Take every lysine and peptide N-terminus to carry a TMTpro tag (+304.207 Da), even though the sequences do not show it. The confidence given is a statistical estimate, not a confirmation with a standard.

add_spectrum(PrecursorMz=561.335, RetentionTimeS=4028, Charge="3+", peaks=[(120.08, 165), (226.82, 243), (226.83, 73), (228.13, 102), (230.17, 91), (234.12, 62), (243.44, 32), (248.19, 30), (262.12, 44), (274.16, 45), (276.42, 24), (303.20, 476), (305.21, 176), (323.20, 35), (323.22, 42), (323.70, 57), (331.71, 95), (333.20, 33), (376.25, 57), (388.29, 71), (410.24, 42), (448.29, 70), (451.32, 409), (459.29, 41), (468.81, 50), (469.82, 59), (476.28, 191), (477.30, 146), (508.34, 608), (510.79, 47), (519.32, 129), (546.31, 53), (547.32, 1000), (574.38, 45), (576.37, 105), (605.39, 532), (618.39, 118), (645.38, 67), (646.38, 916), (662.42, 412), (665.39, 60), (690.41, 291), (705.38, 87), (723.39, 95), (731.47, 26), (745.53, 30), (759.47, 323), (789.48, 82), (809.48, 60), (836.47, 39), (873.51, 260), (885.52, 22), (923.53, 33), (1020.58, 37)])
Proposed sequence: GNAVLNFGPGK
Confidence: high
Mods: only the fixed ones; Elemental formula: C64[13C]14H126N16[15N]4O20; Calculated monoisotopic mass: 1680.9808 Da; Matched intensity: 74%; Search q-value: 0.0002; Observed mass: 1680.983 Da
Peak labels: y1 = 451.32, y2 = 508.34, y3 = 605.39, y3++ = 303.20, y4 = 662.42, y4++ = 331.71, y5 = 809.48, y6 = 923.53, b2 = 476.28, b3 = 547.32, b4 = 646.38, b5 = 759.47, b6 = 873.51, b7 = 1020.58, y4-NH3 = 645.38, y4-NH3++ = 323.20, a3 = 519.32, a4 = 618.39, LN internal = 228.13, NF-CO internal = 234.12, NF internal = 262.12, imm(F) = 120.08, cleaved tag = 305.21

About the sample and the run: The peptides result from digestion with trypsin. MS used: Orbitrap Fusion Lumos.